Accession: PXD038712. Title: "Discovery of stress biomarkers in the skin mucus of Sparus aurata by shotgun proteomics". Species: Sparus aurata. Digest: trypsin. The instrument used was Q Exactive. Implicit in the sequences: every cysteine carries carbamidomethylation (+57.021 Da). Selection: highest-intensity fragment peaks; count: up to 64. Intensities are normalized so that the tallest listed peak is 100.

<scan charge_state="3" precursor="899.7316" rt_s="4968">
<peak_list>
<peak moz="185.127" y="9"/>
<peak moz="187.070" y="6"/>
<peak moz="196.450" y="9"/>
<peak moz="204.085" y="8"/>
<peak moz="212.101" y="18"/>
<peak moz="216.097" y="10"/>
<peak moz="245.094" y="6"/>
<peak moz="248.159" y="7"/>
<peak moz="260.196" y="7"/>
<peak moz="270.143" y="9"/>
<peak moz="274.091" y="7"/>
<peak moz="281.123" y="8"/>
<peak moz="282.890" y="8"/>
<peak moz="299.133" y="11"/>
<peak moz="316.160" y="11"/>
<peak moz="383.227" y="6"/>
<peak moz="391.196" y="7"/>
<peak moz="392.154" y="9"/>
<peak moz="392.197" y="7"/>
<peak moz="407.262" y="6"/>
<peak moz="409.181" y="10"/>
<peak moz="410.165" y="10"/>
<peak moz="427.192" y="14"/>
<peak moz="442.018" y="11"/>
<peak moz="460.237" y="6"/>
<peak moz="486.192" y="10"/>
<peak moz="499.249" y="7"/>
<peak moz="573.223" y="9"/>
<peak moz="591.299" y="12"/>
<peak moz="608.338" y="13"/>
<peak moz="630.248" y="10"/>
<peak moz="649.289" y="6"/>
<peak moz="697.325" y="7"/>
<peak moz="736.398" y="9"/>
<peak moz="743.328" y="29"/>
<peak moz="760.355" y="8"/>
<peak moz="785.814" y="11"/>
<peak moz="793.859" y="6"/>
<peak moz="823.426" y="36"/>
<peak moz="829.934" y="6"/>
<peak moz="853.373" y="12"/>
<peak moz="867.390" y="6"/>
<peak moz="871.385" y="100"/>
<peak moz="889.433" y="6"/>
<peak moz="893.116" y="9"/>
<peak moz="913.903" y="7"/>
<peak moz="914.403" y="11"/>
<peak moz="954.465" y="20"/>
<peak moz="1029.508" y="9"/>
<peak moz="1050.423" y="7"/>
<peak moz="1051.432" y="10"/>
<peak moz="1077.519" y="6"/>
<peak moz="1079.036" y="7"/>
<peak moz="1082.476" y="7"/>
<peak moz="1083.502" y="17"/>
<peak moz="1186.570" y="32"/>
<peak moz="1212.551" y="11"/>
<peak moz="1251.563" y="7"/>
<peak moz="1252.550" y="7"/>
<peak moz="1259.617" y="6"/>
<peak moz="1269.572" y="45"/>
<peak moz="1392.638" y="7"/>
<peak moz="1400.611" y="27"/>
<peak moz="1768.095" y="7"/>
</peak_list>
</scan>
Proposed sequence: SSSSHSGLQPNSQMGEEMSQNSFIK
P(correct): 0.99
Mods: none
Molecular formula: C109H173N33O43S2
Mass error: -2.8 ppm
Matched intensity: 61%
Backbone bonds with an ion: 16 of 24
Measured neutral mass: 2696.173 Da
Annotated peaks:
- int. GE, 187.070
- int. PN, 212.101
- int. SQ, 216.097
- y2, 260.196
- int. PNS-H2O, 281.123
- int. PNS, 299.133
- y3, 407.262
- b9-H2O²⁺, 427.192
- b5, 486.192
- b6, 573.223
- y5, 608.338
- b7, 630.248
- b13²⁺, 649.289
- y6, 736.398
- b8, 743.328
- y7, 823.426
- b9-H2O, 853.373
- b9, 871.385
- y16²⁺, 913.903
- y16²⁺ isotope, 914.403
- y8, 954.465
- b11, 1082.476
- y9, 1083.502
- y10, 1212.551
- y11-H2O, 1251.563
- y11-NH3, 1252.550
- y11, 1269.572
- y12, 1400.611